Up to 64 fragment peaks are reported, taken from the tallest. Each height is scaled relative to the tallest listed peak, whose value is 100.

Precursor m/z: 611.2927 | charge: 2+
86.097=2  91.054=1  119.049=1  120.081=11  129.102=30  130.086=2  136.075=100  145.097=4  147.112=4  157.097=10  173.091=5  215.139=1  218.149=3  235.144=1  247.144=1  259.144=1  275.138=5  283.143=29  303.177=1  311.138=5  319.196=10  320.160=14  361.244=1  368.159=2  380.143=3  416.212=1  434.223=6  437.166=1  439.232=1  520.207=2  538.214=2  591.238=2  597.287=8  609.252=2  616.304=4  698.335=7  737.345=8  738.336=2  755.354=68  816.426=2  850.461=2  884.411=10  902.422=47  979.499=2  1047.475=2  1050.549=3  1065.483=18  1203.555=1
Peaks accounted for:
m/z 147.112: y1
m/z 218.149: y2
m/z 319.196: y3
m/z 434.223: y4
m/z 597.287: y5
m/z 698.335: y6
m/z 755.354: y7
m/z 902.422: y8
m/z 1065.483: y9
m/z 157.097: b2
m/z 320.160: b3
m/z 130.086: y1-NH3
m/z 416.212: y4-H2O
m/z 737.345: y7-H2O
m/z 884.411: y8-H2O
m/z 1047.475: y9-H2O
m/z 129.102: a2
m/z 145.097: internal TA-CO
m/z 173.091: internal TA
m/z 283.143: internal YF-CO
m/z 311.138: internal YF
m/z 368.159: internal YFG
m/z 380.143: internal TYD
m/z 437.166: internal GTYD
m/z 120.081: Imm-F
m/z 136.075: Imm-Y
Peptide matches: {"GVYFGTYDTAK": 0.99}
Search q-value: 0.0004
Precursor neutral mass: 1220.571 Da

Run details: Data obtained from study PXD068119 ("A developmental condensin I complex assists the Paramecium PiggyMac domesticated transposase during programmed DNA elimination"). Sample: Paramecium tetraurelia. Proteins were cut into peptides with trypsin. Data were collected on timsTOF Pro 2.